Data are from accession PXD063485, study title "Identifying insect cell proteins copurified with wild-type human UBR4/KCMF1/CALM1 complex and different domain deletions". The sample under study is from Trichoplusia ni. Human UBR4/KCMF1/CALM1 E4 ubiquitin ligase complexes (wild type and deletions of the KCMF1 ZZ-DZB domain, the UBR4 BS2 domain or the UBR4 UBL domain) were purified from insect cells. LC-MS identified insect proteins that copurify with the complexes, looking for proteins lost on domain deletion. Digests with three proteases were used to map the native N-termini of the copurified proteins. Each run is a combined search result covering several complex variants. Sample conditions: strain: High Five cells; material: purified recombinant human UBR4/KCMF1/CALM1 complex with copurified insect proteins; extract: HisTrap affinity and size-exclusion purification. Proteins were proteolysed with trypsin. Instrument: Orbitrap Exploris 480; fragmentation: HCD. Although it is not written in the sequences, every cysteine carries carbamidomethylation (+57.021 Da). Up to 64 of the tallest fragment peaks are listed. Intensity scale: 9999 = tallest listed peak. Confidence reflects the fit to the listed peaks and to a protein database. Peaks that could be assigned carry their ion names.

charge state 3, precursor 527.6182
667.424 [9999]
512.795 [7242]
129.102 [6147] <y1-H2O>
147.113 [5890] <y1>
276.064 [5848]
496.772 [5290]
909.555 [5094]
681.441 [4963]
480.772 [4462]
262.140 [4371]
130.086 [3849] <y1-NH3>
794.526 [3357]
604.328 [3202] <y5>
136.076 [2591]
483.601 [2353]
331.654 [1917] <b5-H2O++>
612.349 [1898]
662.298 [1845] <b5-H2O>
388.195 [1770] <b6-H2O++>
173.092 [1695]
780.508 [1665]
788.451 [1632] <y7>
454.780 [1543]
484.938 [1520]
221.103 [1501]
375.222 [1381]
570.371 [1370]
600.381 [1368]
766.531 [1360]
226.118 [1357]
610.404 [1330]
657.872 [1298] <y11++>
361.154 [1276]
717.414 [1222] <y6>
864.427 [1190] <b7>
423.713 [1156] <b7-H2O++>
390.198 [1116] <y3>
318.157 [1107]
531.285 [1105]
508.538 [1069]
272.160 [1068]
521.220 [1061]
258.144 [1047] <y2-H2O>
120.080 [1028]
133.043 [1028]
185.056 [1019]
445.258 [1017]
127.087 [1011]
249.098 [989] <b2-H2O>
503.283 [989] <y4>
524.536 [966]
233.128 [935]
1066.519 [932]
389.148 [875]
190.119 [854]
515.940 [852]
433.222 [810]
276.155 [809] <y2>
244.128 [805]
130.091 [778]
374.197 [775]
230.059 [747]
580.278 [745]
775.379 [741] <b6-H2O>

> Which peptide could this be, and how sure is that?
  EHQRELAITLNEK (confidence 99%)

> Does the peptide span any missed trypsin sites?
1 left uncut: after R4.

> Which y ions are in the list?
y1, y2, y3, y4, y5, y6, y7 and y11.

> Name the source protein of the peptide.
FACT complex subunit (LOC113504542, A0A7E5WQQ8), residues 482 to 494.